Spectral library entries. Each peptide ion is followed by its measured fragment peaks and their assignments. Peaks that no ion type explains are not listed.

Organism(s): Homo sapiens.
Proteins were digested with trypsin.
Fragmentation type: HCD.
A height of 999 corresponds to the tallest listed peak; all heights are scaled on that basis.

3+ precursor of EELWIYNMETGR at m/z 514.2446
• 136.0763/999 [immonium Y]
• 158.0930/79 [y1-NH3+]
• 159.0923/496 [immonium W]
• 175.1199/152 [y1+]
• 231.0966/107 [a2+]
• 232.1409/65 [y2+]
• 241.0825/100 [b2-H2O+]
• 249.1609/192 [internal-IY-CO]
• 259.0931/225 [b2+]
• 272.1769/285 [internal-LW-CO]
• 277.1564/50 [internal-IY]
• 278.1149/155 [internal-YN]
• 288.1349/49 [y5-H2O++]
• 300.1723/250 [internal-LW]
• 315.1787/500 [y3-H2O+]
• 333.1895/125 [y3+]
• 354.1665/80 [y6++]
• 372.1783/229 [b3+]
• 429.2133/51 [internal-ELW]
• 444.2220/390 [y4-H2O+]
• 462.2320/236 [y4+]
• 540.2476/220 [b4-H2O+]
• 558.2565/202 [b4+]
• 575.2620/226 [y5-H2O+]
• 593.2742/240 [y5+]
• 653.3357/59 [b5-H2O+]
• 671.3410/114 [b5+]
• 689.3050/213 [y6-H2O+]
• 690.2958/159 [y6-NH3+]
• 707.3170/248 [y6+]
• 852.3692/146 [y7-H2O+]
• 870.3809/113 [y7+]
Estimated probability: 99%

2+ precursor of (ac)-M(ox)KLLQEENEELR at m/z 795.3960
• 175.1181/329 [y1+]
• 190.0524/237 [b1+]
• 254.1479/167 [b2-CH4SO+]
• 288.2020/144 [y2+]
• 318.1461/846 [b2+]
• 367.2317/188 [b3-CH4SO+]
• 431.2288/772 [b3+]
• 544.3126/172 [b4+]
• 546.2841/43 [y4+]
• 786.8785/69 [precursor-NH3++]
• 789.3676/270 [y6+]
• 918.4099/552 [y7+]
• 1028.4486/60 [y8-H2O+]
• 1029.4486/256 [y8-NH3+]
• 1046.4668/740 [y8+]
• 1159.5529/999 [y9+]
• 1272.6349/659 [y10+]
Estimated probability: 99%

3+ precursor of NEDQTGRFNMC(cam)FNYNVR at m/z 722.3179
• 101.0714/33 [immonium Q]
• 102.0555/165 [immonium E]
• 104.0534/62 [immonium M]
• 120.0811/188 [immonium F]
• 133.0432/108 [immonium C(cam)]
• 136.0758/127 [immonium Y]
• 175.1193/203 [y1+]
• 216.0983/395 [a2+]
• 226.0825/217 [b2-H2O+]
• 227.0666/86 [b2-NH3+]
• 244.0932/365 [b2+]
• 262.1193/37 [internal-FN]
• 274.1879/38 [y2+]
• 342.0936/42 [b3-NH3+]
• 359.1205/92 [b3+]
• 388.2314/66 [y3+]
• 551.2937/145 [y4+]
• 648.3126/43 [y5-NH3+]
• 665.3363/250 [y5+]
• 789.3587/349 [y12++]
• 795.3801/33 [y6-NH3+]
• 812.4051/411 [y6+]
• 831.3730/89 [y13-NH3++]
• 839.8824/457 [y13++]
• 894.9061/72 [y14-H2O++]
• 895.4009/264 [y14-NH3++]
• 903.9119/535 [y14++]
• 952.4174/49 [y15-H2O++]
• 952.9158/147 [y15-NH3++]
• 961.4256/999 [y15++]
• 972.4359/304 [y7+]
• 1016.9396/62 [y16-H2O++]
• 1025.9476/62 [y16++]
• 1026.4489/99 [y16++ M+1]
• 1045.4341/49 [b9-NH3+]
• 1062.4641/77 [b9+]
• 1103.4741/108 [y8+]
• 1165.5033/34 [a10+]
• 1193.5012/42 [b10+]
• 1217.5103/75 [y9+]
• 1364.5880/52 [y10+]
Estimated probability: 99%